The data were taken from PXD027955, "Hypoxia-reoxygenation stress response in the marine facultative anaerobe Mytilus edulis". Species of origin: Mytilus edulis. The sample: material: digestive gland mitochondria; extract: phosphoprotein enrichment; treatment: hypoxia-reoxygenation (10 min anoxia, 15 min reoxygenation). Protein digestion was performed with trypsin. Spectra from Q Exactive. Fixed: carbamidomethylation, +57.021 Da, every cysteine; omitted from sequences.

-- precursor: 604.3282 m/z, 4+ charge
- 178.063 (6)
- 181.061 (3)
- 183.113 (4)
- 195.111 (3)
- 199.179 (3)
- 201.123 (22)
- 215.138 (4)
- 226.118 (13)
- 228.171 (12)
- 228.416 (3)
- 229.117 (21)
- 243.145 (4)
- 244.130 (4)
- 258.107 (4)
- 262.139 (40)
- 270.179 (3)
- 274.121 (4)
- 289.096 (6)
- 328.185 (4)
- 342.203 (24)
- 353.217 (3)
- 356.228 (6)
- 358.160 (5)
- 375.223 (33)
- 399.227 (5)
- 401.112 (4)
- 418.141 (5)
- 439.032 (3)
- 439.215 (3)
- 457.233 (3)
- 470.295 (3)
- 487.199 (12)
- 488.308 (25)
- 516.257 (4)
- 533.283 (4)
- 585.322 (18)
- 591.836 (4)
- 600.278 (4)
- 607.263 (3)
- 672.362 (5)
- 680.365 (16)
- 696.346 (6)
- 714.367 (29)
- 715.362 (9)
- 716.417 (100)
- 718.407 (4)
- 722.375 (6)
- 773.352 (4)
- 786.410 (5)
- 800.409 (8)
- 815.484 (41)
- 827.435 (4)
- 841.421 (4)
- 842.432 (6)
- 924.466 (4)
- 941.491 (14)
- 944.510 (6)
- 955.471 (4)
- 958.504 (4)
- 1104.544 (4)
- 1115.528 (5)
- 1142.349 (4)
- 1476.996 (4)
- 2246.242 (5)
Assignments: internal EV-CO at 201.123; b2+ at 228.171; internal EV at 229.117; internal NK at 243.145; y2-H2O+ at 244.130; internal QE at 258.107; y2+ at 262.139; internal IC at 274.121; internal CQ at 289.096; internal VLD at 328.185; internal EVL at 342.203; internal LNK at 356.228; internal LED at 358.160; y3+ at 375.223; b4+ at 470.295; internal LEDE at 487.199; y4+ at 488.308; internal NKIC at 516.257; b5+ at 585.322; b10++ at 591.836; b6-H2O+ at 696.346; b6+ at 714.367; y6+ at 716.417; b13++ at 800.409; y7+ at 815.484; b14-NH3++ at 841.421; b8-NH3+ at 924.466; b8+ at 941.491; b16-NH3++ at 955.471
Candidate sequences: {"VKLEDELNKICQEVLDLLDK": "99%"}
Formula: C105H180N26O36S
Theoretical neutral mass: 2413.2774 Da
Precursor error: +2.6 ppm
Share of listed intensity explained: 73%
Backbone bonds with an ion: 11 of 19
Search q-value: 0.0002
Residues the ladder does not order: V1-K2, L3-E4, L7-N8, K9-I10, C11-E13, L15-D16, D19-K20